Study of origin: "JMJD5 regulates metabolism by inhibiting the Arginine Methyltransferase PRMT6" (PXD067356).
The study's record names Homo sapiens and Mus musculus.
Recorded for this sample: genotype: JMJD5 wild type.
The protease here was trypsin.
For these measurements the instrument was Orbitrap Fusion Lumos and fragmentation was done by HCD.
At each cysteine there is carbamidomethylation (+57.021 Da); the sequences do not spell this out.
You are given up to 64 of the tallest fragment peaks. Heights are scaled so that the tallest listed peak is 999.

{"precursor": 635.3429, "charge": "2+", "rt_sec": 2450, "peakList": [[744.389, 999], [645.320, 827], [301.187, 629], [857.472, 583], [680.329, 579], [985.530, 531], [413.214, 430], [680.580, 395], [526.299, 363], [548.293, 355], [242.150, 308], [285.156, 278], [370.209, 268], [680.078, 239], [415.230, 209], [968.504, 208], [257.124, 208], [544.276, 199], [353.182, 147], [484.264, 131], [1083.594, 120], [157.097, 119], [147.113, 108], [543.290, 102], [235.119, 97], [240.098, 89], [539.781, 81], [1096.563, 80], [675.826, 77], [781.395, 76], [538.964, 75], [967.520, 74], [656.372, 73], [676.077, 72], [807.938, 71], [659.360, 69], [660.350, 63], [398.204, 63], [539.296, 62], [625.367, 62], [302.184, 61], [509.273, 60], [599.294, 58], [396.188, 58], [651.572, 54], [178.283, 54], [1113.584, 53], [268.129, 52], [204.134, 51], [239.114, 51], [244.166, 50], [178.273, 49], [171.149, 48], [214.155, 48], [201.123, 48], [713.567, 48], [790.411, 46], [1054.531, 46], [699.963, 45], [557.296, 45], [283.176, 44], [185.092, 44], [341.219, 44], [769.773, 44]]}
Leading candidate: (+43.01)-LQQLVTENPGK
Probability correct: 0.85
Chemical formula: C54H92N16O19
Backbone bonds with an ion: 10 of 10
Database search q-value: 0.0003
Order taken from the database: none
Peak annotations: {"y7": 744.389, "y6": 645.320, "y3": 301.187, "y8": 857.472, "y9": 985.530, "b3": 413.214, "b4": 526.299, "y10-18^2+": 548.293, "int(QL)": 242.150, "b2": 285.156, "int(QQL)": 370.209, "y4": 415.230, "y9-17": 968.504, "int(QQ)": 257.124, "y5": 544.276, "y9-18^2+": 484.264, "b1": 157.097, "y1": 147.113, "y10-17": 1096.563, "y9-18": 967.520, "y4-17": 398.204, "b5": 625.367, "b4-17": 509.273, "b3-17": 396.188, "y10": 1113.584, "b2-17": 268.129, "y2": 204.134, "int(QL-28)": 214.155, "int(VT)": 201.123, "y10^2+": 557.296, "y3-18": 283.176, "int(QLV)": 341.219}